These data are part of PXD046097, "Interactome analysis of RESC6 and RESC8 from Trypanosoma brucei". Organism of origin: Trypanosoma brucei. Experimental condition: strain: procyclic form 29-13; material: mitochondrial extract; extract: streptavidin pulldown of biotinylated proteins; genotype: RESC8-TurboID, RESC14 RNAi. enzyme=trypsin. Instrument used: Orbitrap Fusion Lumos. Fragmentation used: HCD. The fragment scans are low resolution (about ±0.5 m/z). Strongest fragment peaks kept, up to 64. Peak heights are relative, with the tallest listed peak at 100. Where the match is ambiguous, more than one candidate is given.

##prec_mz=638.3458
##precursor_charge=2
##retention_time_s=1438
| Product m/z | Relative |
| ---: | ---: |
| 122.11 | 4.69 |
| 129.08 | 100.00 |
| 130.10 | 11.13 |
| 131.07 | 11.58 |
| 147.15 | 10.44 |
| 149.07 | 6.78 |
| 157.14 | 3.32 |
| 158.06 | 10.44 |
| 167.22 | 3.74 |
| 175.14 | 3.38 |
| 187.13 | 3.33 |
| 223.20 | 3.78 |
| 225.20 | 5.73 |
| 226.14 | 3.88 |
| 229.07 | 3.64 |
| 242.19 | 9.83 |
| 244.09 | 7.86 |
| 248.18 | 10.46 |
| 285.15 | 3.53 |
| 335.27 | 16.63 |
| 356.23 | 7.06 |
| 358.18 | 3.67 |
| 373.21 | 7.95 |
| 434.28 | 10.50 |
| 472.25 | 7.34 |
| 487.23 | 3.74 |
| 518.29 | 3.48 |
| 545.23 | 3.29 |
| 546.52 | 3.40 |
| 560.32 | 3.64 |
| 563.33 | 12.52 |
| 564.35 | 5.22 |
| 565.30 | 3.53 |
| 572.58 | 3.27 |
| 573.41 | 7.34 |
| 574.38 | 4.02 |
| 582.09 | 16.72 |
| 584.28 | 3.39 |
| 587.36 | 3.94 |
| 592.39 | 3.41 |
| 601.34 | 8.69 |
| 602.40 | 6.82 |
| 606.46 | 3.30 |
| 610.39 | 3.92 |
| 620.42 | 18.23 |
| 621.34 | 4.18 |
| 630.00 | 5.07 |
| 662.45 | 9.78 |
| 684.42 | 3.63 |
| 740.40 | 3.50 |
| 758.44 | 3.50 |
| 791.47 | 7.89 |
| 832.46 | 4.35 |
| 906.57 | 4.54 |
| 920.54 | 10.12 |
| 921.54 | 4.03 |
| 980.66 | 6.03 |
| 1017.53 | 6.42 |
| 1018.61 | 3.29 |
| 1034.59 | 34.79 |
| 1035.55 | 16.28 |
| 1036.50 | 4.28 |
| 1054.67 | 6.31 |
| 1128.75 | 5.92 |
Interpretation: LKNEEVEVSTK (confidence 0.99)
Modifications: none
Elemental formula: C54H94N14O21
Mass error: +4.1 ppm
Share of listed intensity explained: 56%
Backbone bonds with an ion: 10 of 10
From protein: DNA repair protein, putative (Tb11.01.0530, Q384L8)
Species: Trypanosoma brucei
Order not shown by the fragments: none
Peak labels: y1-H2O = 129.08; y1 = 147.15; b2-NH3 = 225.20; b2 = 242.19; y2 = 248.18; y3 = 335.27; b3 = 356.23; y4 = 434.28; y5-H2O = 545.23; y5 = 563.33; y5 isotope = 564.35; y10^2 = 582.09; y6 = 662.45; y7 = 791.47; y8 = 920.54; y8 isotope = 921.54; y9-NH3 = 1017.53; y9-NH3 isotope = 1018.61; y9 = 1034.59; y9 isotope = 1035.55